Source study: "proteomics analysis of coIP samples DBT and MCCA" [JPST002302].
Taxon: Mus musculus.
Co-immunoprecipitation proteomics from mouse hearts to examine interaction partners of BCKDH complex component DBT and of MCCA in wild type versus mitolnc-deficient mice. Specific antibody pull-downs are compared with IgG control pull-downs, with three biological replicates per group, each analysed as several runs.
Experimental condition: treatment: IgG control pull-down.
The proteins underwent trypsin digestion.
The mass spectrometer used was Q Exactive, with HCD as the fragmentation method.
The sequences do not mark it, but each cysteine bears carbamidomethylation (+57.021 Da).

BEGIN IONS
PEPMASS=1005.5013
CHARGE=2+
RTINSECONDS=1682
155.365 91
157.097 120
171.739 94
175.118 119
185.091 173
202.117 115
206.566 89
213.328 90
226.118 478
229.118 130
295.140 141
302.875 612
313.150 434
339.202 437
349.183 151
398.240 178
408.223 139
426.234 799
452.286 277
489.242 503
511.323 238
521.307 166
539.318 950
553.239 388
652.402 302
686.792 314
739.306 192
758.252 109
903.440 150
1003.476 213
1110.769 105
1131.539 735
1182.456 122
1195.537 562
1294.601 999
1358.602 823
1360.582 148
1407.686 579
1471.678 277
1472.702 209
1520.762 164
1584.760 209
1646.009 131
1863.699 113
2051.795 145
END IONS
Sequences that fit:
- SPQLLIYGATNLADGM[Oxidation]SSR	99%
Modified residues: oxidation on M16 | Formula: C85H140N24O30S | Share of listed intensity explained: 80% | Protein's organism: Mus musculus | Residues the ladder does not order: S1-P2, G8-L12, A13-D14, G15-M16
What each peak is: 157.097 = a2+; 175.118 = y1+; 185.091 = b2+; 226.118 = int(PQ); 295.140 = b3-H2O+; 313.150 = b3+; 339.202 = int(PQL); 349.183 = y3+; 398.240 = a4+; 408.223 = b4-H2O+; 426.234 = b4+; 452.286 = int(PQLL); 489.242 = y5-CH4SO+; 511.323 = a5+; 521.307 = b5-H2O+; 539.318 = b5+; 553.239 = y5+; 652.402 = b6+; 739.306 = y7+; 1003.476 = y10-CH4SO+; 1131.539 = y12-CH4SO+; 1195.537 = y12+; 1294.601 = y13-CH4SO+; 1358.602 = y13+; 1407.686 = y14-CH4SO+; 1471.678 = y14+; 1520.762 = y15-CH4SO+; 1584.760 = y15+